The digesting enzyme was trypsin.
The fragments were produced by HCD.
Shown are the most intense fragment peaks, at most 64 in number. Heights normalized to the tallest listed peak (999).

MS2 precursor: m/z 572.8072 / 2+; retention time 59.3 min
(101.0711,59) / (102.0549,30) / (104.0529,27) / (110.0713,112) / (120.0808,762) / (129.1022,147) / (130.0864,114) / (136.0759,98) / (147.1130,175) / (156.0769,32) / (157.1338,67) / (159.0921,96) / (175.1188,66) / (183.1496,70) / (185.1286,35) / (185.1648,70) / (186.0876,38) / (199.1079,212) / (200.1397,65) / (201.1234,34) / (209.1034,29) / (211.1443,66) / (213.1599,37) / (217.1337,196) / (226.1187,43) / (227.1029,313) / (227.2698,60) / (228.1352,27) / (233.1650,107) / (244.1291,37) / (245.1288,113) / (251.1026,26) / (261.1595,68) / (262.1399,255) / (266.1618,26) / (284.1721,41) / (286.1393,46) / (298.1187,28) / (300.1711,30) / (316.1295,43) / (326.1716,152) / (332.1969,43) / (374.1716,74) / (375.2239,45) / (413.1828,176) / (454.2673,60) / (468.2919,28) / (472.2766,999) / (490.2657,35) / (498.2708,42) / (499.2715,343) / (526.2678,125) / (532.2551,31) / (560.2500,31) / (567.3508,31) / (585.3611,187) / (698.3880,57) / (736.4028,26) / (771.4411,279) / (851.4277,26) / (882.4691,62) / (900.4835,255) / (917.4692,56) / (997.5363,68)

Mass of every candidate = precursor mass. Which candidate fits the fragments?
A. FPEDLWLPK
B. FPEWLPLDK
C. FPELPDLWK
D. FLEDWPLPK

B
Looking at matched b and y ions, we get 7 for A, 12 for B, 7 for C and 4 for D.

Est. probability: 0.99
Annotation:
y4	472.2766
imm(F)	120.0808
y8++	499.2715
PE internal	227.1029
y6	771.4411
y2	262.1399
y7	900.4835
PE-CO internal	199.1079
a2	217.1337
y5	585.3611
PEW internal	413.1828
y1	147.1130
PLD internal	326.1716
y1-H2O	129.1022
PEWL internal	526.2678
y1-NH3	130.0864
b2	245.1288
imm(W)	159.0921
b3	374.1716
LP-CO internal	183.1496
y8	997.5363
LP internal	211.1443
y7-H2O	882.4691
y4-H2O	454.2673
y3	375.2239
EW internal	316.1295
y2-H2O	244.1291
y8-H2O++	490.2657
y5-H2O	567.3508
a4	532.2551
b4	560.2500
imm(E)	102.0549
WL internal	300.1711
EW-H2O internal	298.1187
PEWLPL internal	736.4028